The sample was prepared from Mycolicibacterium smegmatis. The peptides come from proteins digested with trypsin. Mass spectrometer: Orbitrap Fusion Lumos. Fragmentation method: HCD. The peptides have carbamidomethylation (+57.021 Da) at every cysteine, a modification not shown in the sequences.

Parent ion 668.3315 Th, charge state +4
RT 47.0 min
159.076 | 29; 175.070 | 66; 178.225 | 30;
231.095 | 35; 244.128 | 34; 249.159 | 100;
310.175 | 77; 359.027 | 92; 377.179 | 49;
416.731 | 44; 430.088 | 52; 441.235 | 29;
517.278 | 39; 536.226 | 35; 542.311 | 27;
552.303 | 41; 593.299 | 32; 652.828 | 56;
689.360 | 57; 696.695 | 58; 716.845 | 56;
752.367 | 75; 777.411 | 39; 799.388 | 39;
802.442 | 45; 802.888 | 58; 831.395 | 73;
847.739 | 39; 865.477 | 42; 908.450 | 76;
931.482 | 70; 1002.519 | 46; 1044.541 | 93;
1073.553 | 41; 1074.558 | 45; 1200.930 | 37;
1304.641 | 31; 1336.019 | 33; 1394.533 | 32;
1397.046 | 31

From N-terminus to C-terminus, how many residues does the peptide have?
The peptide has 24 residues.

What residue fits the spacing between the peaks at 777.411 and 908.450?
Spacing 131.039 -> methionine (M), residue mass 131.040.

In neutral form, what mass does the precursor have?
The expression (m/z − 1.00728) × 4 evaluates to 2669.297 Da.

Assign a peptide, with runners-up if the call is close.
LYDKLSGMTGTAETEAAELHEIYK (99%)

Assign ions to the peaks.
159.076 [internal TG], 231.095 [internal ET], 244.128 [internal DK], 249.159 [a2], 310.175 [y2], 552.303 [y4], 593.299 [y10-NH3++], 689.360 [y5], 716.845 [y12++], 752.367 [y13++], 777.411 [b7], 802.442 [y6], 802.888 [y14++], 831.395 [y15++], 908.450 [b8], 931.482 [y7], 1002.519 [y8], 1073.553 [y9], 1074.558 [y9 isotope]